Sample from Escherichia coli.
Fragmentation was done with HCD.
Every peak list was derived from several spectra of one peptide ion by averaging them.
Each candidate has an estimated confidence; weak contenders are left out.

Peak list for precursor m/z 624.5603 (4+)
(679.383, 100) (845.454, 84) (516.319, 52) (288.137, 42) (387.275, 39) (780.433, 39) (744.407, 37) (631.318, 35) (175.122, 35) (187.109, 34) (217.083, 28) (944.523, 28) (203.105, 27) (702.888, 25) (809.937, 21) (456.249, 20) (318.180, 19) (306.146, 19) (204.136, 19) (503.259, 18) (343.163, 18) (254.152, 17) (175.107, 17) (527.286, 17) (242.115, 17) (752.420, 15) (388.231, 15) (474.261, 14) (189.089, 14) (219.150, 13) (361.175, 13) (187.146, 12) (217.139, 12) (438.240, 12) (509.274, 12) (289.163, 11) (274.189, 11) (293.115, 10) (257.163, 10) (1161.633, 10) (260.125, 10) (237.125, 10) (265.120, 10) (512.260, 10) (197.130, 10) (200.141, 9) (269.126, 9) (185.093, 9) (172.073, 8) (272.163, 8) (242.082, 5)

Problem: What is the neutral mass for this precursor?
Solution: Mass (neutral) 2494.212 Da, computed as (m/z − 1.00728) × 4.

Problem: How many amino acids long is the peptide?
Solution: Number of residues: 23.

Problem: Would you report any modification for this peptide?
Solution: Yes: carbamidomethylation on C9.

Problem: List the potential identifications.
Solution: TTGTLADGC[+57.0215]DVSRPGNLTYEIVR 99%

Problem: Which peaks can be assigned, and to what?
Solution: 172.073 = int. GN, 175.107 = a2, 175.122 = y1, 185.093 = b2-H2O, 187.109 = int. VS, 203.105 = b2, 237.125 = int. TY-CO, 242.115 = b3-H2O, 254.152 = int. GTL-H2O, 257.163 = y2-NH3, 260.125 = b3, 265.120 = int. TY, 269.126 = int. PGN, 272.163 = int. GTL, 274.189 = y2, 293.115 = int. YE, 343.163 = b4-H2O, 361.175 = b4, 387.275 = y3, 456.249 = b5-H2O, 474.261 = b5, 516.319 = y4, 527.286 = b6-H2O, 679.383 = y5, 702.888 = y12++, 752.420 = y13++, 780.433 = y6, 809.937 = y14++, 1161.633 = y10

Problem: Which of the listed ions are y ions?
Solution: y1, y2, y3, y4, y5, y6, y10, y12, y13 and y14.

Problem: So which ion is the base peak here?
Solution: The ion y5 gives the peak at m/z 679.383; it corresponds to the last 5 residues (YEIVR), charge 1+.

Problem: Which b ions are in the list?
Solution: b2, b3, b4 and b5.

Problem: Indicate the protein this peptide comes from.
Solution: L-threonine dehydratase catabolic TdcB (tdcB, P0AGF6), residues 230 to 252.